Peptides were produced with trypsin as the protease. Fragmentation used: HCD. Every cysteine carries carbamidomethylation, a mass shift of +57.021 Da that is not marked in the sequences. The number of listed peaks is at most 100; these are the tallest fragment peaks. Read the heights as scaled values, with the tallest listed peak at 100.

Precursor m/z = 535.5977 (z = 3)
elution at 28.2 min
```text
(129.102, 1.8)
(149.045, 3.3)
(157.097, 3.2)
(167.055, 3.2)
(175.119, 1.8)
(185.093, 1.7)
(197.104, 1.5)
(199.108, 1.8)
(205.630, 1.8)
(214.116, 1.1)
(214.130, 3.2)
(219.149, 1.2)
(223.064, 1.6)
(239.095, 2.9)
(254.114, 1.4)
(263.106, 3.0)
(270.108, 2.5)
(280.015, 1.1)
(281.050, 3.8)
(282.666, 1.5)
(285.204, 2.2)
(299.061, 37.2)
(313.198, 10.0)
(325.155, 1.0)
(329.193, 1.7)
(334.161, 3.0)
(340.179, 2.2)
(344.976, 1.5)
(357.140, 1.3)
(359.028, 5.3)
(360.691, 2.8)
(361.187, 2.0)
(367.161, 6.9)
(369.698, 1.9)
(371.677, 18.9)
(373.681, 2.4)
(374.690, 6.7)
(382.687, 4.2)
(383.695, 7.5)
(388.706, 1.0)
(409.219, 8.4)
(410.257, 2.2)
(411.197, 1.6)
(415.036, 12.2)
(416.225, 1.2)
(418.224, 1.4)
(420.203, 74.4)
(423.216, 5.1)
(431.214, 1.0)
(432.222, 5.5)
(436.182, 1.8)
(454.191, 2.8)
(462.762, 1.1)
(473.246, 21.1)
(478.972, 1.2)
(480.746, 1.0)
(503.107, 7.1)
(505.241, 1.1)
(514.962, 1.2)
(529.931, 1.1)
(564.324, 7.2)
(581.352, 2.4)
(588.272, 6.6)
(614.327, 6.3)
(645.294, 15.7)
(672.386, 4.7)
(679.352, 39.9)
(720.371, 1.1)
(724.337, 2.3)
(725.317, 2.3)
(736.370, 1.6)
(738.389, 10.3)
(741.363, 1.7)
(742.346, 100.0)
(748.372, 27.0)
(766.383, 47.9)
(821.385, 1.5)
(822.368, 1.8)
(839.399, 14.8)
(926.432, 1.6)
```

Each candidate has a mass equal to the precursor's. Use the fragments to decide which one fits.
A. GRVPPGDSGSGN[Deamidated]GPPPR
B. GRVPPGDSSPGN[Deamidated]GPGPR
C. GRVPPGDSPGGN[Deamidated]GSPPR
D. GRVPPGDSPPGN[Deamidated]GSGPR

Chosen: D (GRVPPGDSPPGN[Deamidated]GSGPR). Matches (b and y ions) = 14 for A, 15 for B, 17 for C and 22 for D.

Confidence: near certain
Explained peaks: 742.346 y8, 420.203 y9^2, 766.383 b8, 679.352 b7, 748.372 b8-18, 473.246 y5, 371.677 y8^2, 645.294 y7, 839.399 y9, 738.389 a8, 313.198 b3, 383.695 b8^2, 564.324 b6, 367.161 internal PPGD, 374.690 b8-18^2, 588.272 y6, 432.222 b9^2, 423.216 b9-18^2, 157.097 internal SP-28, 214.130 b2, 454.191 internal PPGDS, 270.108 internal PGD, 724.337 y8-18, 725.317 y8-17, 340.179 b7^2, 285.204 a3, 175.119 y1, 205.630 b4^2, 822.368 y9-17, 185.093 internal SP, 329.193 y3, 411.197 y9-18^2, 926.432 y10, 197.104 b2-17, 282.666 b6^2, 821.385 y9-18, 357.140 internal PGDS, 416.225 y4, 480.746 b10^2